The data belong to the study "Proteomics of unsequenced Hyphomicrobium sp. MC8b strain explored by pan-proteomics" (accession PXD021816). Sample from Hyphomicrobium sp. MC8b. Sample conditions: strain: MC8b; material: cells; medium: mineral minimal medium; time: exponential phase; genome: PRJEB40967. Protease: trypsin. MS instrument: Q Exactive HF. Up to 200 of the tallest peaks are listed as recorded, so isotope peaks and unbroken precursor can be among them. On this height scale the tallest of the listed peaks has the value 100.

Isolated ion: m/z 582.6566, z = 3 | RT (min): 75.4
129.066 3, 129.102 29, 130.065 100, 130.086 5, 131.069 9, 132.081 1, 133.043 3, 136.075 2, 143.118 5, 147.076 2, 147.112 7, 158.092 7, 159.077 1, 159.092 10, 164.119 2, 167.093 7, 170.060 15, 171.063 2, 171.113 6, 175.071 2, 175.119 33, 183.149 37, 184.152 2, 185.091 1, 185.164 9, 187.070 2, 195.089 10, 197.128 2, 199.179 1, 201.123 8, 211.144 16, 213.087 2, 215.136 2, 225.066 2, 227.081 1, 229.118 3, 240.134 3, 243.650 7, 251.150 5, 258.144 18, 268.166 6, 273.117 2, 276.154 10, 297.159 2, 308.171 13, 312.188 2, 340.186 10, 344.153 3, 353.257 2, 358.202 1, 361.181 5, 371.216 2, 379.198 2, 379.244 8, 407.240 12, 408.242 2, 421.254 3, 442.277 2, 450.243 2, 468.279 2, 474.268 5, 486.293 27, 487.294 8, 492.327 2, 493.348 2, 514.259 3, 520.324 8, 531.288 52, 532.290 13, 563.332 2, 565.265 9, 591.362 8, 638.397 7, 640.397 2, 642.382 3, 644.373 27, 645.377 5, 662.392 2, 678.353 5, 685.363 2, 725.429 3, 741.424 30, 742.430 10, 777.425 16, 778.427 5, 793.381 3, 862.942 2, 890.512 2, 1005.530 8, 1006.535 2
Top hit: VIGHLAADLDPLGLADR
Assignment confidence: toss-up
Also possible: VIGHLAADLDPLGIADR (toss-up)
I/L variants: identical fragment masses.
Precursor neutral mass: 1744.948 Da
Identified fragments (first sequence):
mz,ion
175.12,y(1)
361.18,y(3)
474.27,y(4)
531.29,y(5)
644.37,y(6)
741.42,y(7)
371.22,y(7) 2+
407.24,b(4)
520.32,b(5)
591.36,b(6)
662.39,b(7)
777.43,b(8)
890.51,b(9)
1005.53,b(10)
158.09,y(1)-NH3
273.12,y(2)-NH3
344.15,y(3)-NH3
514.26,y(5)-NH3
185.16,a(2)
379.24,a(4)
492.33,a(5)
268.17,int PLG
308.17,int IGH
421.25,int IGHL
408.24,b(4) iso1
532.29,y(5) iso1
645.38,y(6) iso1
742.43,y(7) iso1
778.43,b(8) iso1
1006.54,b(10) iso1